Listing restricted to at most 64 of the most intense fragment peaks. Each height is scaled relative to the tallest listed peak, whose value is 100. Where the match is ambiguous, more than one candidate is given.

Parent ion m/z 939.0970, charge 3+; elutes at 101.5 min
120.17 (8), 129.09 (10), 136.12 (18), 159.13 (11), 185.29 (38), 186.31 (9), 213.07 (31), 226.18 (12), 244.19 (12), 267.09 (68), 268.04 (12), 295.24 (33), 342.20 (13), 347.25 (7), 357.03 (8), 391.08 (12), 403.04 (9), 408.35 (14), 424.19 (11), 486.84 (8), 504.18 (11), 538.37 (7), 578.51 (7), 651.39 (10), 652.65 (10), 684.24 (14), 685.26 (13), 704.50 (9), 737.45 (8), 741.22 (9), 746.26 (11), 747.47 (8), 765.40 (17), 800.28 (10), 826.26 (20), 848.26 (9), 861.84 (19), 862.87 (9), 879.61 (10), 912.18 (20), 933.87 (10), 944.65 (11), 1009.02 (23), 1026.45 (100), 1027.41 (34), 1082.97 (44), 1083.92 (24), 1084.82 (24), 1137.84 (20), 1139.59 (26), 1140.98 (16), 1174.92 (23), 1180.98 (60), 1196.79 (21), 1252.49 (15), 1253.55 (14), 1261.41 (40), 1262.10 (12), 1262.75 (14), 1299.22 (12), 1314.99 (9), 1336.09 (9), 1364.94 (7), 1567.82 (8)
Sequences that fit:
- FFENLNPMGNSMEKEFTDYLFNK, probability 0.99
PTMs: none
Formula: C128H183N29O39S2
Calculated mass: 2814.2669 Da
Precursor error: +0.8 ppm
Bonds covered: 10 of 22
Measured neutral mass: 2814.269 Da
Residues whose order the peaks leave open: P7-M8, G9-N10, S11-T17, Y19-L20, F21-K23
Assignments:
120.17 8 imm F
129.09 10 y(1)-H2O
136.12 18 imm Y
159.13 11 n/a
185.29 38 n/a
186.31 9 n/a
213.07 31 n/a
226.18 12 n/a
244.19 12 y(2)-NH3
267.09 68 a(2)
268.04 12 n/a
295.24 33 b(2)
342.20 13 n/a
347.25 7 n/a
357.03 8 n/a
391.08 12 n/a
403.04 9 n/a
408.35 14 y(3)
424.19 11 b(3)
486.84 8 n/a
504.18 11 n/a
538.37 7 b(4)
578.51 7 n/a
651.39 10 b(5)
652.65 10 n/a
684.24 14 y(5)
685.26 13 n/a
704.50 9 n/a
737.45 8 a(6)
741.22 9 n/a
746.26 11 n/a
747.47 8 n/a
765.40 17 b(6)
800.28 10 n/a
826.26 20 y(13)^2
848.26 9 n/a
861.84 19 n/a
862.87 9 n/a
879.61 10 n/a
912.18 20 y(15)^2
933.87 10 n/a
944.65 11 n/a
1009.02 23 b(17)^2
1026.45 100 y(17)^2
1027.41 34 n/a
1082.97 44 y(18)^2
1083.92 24 n/a
1084.82 24 n/a
1137.84 20 n/a
1139.59 26 n/a
1140.98 16 n/a
1174.92 23 n/a
1180.98 60 n/a
1196.79 21 y(20)^2
1252.49 15 n/a
1253.55 14 n/a
1261.41 40 y(21)^2
1262.10 12 n/a
1262.75 14 n/a
1299.22 12 n/a
1314.99 9 n/a
1336.09 9 n/a
1364.94 7 n/a
1567.82 8 n/a

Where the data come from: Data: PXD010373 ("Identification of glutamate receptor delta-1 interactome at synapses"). The sample was prepared from Mus musculus. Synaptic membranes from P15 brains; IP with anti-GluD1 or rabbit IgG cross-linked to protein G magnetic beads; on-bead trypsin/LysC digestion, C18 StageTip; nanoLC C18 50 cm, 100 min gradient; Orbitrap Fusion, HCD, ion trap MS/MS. Sample conditions: strain: Swiss; material: brain synaptic membrane fraction; time: postnatal day 15; extract: immunoprecipitation, on-bead tryptic digest. The digestion used trypsin. Spectra were acquired by HCD fragmentation; the instrument was Orbitrap Fusion Lumos. Low-resolution MS/MS; allow 0.5 m/z on fragment masses.